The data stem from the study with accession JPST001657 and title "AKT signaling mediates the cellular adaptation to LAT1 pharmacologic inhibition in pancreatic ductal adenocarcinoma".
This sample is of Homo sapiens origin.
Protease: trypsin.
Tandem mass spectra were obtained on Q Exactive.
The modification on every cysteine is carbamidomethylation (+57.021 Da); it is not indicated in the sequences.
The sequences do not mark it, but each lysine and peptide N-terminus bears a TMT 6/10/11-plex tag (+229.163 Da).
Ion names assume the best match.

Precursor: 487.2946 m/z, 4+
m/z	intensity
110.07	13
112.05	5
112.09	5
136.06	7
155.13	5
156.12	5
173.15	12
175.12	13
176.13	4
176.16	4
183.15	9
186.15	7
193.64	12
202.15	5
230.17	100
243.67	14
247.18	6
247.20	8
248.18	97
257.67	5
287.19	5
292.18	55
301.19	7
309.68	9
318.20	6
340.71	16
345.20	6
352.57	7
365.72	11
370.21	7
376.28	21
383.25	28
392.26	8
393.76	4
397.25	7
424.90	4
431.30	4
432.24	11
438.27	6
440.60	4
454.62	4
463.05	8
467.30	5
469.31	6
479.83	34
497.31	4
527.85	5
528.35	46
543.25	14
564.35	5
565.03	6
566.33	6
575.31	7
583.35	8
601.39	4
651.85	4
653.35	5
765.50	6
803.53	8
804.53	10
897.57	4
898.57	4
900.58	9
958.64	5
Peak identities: y1 (376.28) | y3^2 (431.30) | y4 (958.64) | y4^2 (479.83) | y5^2 (528.35) | y5^3 (352.57) | b1^2 (193.64) | b2^2 (257.67) | b2-NH3 (497.31) | b3-H3PO4 (583.35) | b3-H3PO4^2 (292.18) | b4-H3PO4^2 (340.71) | b5-H3PO4^2 (397.25) | imm R-NH3 (112.09) | tag ion (230.17)
Candidate: RQS[Phospho]PLPPQKK
Reliability: high
PTMs: phosphorylation on S3 | Calculated monoisotopic mass: 1945.1483 Da | Precursor mass error: +0.5 ppm | Matched intensity: 42% | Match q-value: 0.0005 | Protein: Protein SET (SET, Q01105) | Location: 5-14 | Observed mass: 1945.149 Da | Order not fixed by the main ion series: S3-L5, Q8-K9